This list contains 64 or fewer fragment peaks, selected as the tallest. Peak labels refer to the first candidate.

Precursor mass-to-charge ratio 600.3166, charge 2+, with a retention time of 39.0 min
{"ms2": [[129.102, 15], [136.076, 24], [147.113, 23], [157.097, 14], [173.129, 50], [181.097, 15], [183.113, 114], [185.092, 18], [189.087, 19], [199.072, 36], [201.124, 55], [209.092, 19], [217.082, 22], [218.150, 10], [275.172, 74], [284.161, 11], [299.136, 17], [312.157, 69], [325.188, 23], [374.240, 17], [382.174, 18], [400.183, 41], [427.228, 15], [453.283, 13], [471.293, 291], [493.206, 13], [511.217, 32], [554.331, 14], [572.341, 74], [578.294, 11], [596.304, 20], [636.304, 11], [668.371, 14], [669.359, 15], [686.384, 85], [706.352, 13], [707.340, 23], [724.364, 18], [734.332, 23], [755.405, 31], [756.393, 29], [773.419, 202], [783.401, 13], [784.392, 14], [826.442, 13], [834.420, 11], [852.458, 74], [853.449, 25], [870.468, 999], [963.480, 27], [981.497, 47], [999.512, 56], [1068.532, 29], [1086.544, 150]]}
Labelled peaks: y1-H2O (129.102); y1 (147.113); VG internal (157.097); a2 (173.129); b2-H2O (183.113); PS internal (185.092); SE-CO internal (189.087); SE-H2O internal (199.072); b2 (201.124); SE internal (217.082); y2 (218.150); y3 (275.172); PSN internal (299.136); b3-H2O (312.157); PVGA internal (325.188); y4 (374.240); PSNT internal (400.183); y9-NH3²⁺ (427.228); y5 (471.293); y6-H2O (554.331); y6 (572.341); PSNTPV internal (596.304); y7-H2O (668.371); y7-NH3 (669.359); y7 (686.384); y8-H2O (755.405); y8-NH3 (756.393); y8 (773.419); y9-H2O (852.458); y9-NH3 (853.449); y9 (870.468); y10-H2O (981.497); y10 (999.512); y11-H2O (1068.532); y11 (1086.544)
Top candidate: ISEPSNTPVGAK (prob. 99%)
Elemental formula: C51H86N14O19
Calculated mass: 1198.6194 Da
Bonds covered: 11 of 11
Protein match: DUF4776 domain-containing protein (g.10881, A0A1B6GNJ3)

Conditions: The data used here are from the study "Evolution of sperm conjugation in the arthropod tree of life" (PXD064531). Conditions of this sample: organism: Cuerna striata; material: spermatostyles (pooled from several males); extract: SDS-PAGE gel slice, in-gel tryptic digest; fraction: gel slice 3. Digestion was done with trypsin. Instrument = Orbitrap Fusion Lumos.